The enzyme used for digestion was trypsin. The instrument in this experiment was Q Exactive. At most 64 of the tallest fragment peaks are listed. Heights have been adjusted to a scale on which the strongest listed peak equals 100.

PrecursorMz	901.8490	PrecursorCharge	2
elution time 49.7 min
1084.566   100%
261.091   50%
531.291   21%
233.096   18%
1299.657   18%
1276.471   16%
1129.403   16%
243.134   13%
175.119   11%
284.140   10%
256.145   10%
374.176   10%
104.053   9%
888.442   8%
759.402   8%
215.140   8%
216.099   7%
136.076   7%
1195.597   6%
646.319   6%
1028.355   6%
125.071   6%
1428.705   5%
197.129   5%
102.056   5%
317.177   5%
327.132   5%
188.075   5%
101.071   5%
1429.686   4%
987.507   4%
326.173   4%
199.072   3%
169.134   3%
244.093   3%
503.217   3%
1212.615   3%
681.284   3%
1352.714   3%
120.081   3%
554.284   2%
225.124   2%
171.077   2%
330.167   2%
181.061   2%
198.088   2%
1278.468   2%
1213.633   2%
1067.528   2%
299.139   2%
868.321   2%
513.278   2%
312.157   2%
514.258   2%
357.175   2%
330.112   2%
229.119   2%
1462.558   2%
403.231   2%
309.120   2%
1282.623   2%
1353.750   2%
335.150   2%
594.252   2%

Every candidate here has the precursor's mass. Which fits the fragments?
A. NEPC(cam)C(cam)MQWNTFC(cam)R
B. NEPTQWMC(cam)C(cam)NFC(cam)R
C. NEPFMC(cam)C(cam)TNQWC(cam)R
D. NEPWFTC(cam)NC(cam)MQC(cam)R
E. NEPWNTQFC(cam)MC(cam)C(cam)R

D = NEPWFTC(cam)NC(cam)MQC(cam)R. Matched b and y ions stand at 4 for A, 4 for B, 4 for C, 9 for D and 5 for E.

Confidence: high
Peak identities: 1276.47: y9+, 1129.40: y8+, 175.12: y1+, 104.05: M immonium, 216.10: a2+, 1028.36: y7+, 102.06: E immonium, 101.07: Q immonium, 244.09: b2+, 120.08: F immonium, 868.32: y6+, 1462.56: y10+, 335.15: y2+, 594.25: y4+
Likely also present: MEIESQPVELDQVER (2+), giving 261.09: b2+, 374.18: b3+, 403.23: y3+, 503.22: b4+, 531.29: y4+, 646.32: y5+, 759.40: y6+, 888.44: y7+, 987.51: y8+, 1084.57: y9+, 1299.66: y11+, 1428.71: y12+